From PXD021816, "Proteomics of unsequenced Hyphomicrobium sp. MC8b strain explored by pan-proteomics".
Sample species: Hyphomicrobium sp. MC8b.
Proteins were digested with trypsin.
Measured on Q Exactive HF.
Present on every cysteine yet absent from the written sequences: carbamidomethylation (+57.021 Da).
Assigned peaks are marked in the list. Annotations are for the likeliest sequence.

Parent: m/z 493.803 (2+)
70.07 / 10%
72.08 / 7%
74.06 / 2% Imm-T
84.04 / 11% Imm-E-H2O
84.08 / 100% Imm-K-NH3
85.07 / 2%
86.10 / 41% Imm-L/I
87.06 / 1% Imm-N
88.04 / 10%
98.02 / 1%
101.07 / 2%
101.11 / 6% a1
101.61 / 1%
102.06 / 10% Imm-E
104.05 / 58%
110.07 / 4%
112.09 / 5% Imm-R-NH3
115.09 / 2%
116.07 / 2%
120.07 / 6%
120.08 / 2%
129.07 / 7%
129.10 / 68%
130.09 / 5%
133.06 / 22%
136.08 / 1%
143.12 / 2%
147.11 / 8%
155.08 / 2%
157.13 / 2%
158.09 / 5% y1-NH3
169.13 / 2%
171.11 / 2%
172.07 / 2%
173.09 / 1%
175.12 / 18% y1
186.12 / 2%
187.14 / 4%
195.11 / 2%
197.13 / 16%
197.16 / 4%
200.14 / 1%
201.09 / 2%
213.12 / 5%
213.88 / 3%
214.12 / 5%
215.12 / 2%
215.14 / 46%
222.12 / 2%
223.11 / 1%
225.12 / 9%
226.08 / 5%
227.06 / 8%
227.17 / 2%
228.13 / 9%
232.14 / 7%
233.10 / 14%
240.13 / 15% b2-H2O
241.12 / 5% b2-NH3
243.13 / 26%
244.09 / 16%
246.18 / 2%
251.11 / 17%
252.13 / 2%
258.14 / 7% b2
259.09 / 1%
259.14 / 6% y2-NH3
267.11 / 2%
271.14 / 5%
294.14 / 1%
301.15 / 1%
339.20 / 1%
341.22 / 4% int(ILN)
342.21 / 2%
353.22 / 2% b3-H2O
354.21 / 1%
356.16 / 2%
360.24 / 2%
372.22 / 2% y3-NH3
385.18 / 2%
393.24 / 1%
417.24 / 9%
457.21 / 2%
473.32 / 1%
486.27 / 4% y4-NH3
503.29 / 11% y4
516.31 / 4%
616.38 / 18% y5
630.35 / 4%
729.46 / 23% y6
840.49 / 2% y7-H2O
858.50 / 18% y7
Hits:
- KEILNLTR, probability 99%
Theoretical neutral mass: 985.5920 Da | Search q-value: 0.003 | Residues whose order the peaks leave open: N5-T7